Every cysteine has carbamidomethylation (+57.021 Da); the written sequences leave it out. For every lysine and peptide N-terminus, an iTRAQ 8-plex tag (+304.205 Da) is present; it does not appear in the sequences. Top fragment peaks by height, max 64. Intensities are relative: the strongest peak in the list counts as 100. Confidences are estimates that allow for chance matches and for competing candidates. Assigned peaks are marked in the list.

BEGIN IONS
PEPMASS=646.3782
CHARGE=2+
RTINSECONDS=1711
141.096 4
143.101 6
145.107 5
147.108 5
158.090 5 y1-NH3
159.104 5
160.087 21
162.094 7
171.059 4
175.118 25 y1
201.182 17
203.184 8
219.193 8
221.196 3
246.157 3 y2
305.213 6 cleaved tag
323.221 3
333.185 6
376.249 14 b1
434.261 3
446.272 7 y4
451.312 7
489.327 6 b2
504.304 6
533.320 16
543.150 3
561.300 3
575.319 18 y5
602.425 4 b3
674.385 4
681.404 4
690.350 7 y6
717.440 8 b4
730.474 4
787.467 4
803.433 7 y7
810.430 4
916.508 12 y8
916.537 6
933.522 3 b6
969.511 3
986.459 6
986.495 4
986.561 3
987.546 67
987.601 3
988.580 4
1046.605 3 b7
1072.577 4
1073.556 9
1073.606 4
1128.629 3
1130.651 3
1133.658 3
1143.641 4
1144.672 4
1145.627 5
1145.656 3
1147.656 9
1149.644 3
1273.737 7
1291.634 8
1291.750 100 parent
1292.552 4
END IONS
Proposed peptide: ALLDESLAR, probability 0.99
Modifications: only the fixed ones | Intensity explained: 41% | Bonds covered: 8 of 8 | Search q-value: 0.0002 | Source protein: Integrator complex subunit 12 (Ints12, Q9D168) | Protein positions: 33-41 | Organism: Mus musculus | Precursor neutral mass: 1290.742 Da

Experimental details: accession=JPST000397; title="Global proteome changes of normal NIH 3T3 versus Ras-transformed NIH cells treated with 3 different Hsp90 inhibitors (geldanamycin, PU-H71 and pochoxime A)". The sample originates from Mus musculus. Proteins were proteolysed with trypsin. Acquired on TripleTOF 5600.